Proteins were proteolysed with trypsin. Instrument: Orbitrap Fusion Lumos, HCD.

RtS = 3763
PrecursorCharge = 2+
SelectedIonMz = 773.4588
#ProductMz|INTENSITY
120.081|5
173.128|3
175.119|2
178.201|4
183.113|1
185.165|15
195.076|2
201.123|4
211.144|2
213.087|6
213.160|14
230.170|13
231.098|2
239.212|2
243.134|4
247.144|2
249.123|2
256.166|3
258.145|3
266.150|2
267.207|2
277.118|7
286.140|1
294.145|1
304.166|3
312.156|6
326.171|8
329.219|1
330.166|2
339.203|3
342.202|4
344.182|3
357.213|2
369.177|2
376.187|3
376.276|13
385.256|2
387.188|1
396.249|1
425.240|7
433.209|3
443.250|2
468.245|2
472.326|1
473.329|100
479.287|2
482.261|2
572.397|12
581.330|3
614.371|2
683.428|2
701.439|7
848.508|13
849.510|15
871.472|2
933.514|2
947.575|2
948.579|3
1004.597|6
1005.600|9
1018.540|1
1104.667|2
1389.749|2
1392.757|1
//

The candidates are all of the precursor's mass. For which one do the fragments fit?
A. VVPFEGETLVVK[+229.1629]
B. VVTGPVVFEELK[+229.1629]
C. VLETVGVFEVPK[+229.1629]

C fits best.

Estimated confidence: almost certain
Peak identities: imm F (120.081); internal TV-CO (173.128); internal TV-H2O (183.113); a2 (185.165); internal TV (201.123); internal ET-H2O (213.087); b2 (213.160); tag ion (230.170); internal ET (231.098); internal LE (243.134); internal VF (247.144); internal FE-CO (249.123); internal VGV (256.166); internal TVG (258.145); internal FE (277.118); internal GVF (304.166); internal ETV-H2O (312.156); internal EVP (326.171); internal ETV (330.166); b3 (342.202); internal LET (344.182); internal TVGV (357.213); internal VFE (376.187); y1 (376.276); internal ETVG (387.188); b4-H2O (425.240); internal GVFE (433.209); b4 (443.250); y2 (473.329); y3 (572.397); b6-H2O (581.330); y4-H2O (683.428); y4 (701.439); y5 (848.508); y6 (947.575); y7 (1004.597)